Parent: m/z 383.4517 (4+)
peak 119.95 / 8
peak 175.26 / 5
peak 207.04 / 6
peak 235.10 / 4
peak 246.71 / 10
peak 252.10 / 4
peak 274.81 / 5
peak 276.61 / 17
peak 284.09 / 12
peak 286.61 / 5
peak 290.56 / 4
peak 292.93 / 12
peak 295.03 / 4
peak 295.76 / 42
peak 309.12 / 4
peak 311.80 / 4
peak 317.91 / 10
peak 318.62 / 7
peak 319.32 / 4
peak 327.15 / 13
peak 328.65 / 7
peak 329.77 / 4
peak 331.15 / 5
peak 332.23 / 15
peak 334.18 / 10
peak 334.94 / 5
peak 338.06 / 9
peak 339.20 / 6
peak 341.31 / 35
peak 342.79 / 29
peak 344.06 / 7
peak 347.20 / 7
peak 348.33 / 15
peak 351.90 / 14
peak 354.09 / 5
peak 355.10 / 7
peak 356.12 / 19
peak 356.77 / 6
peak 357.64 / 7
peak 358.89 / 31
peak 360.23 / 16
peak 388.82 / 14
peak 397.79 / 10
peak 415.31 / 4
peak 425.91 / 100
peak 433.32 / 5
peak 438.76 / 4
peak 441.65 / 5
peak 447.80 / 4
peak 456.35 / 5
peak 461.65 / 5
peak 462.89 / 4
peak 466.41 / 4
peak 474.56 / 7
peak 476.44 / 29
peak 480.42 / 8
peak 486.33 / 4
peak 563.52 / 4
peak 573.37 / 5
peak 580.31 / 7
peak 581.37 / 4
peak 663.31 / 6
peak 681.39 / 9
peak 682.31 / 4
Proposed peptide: M[+15.9949]REFTLFSATRR
Confidence: very strong
Modifications: oxidation on M1; Formula: C66H107N21O19S; Mass error: +0.3 ppm; Explained intensity: 45%; Cleavages seen: 7 of 11; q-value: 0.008; Source protein: Olfactomedin-like protein 3 (OLFML3, Q25C36); Residues: 184-195; Protein's organism: Gallus gallus; Precursor neutral mass: 1529.778 Da
Peaks accounted for: 119.95 immonium F, 175.26 y1, 246.71 y6^3, 295.76 y5^2, 317.91 y8^3, 331.15 y2, 341.31 b5^2, 360.23 y6-18^2, 388.82 b6-18^2, 397.79 b6^2, 425.91 y7^2, 433.32 b3, 476.44 y8^2, 580.31 b4, 663.31 b5-18, 681.39 b5, 682.31 b5+i

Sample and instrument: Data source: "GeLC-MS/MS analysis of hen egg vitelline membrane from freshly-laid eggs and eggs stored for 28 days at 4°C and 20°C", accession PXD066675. The sample material stems from Gallus gallus. Digestion enzyme: trypsin. MS instrument: LTQ Orbitrap Velos. MS2 resolution: low (0.5 m/z tolerance).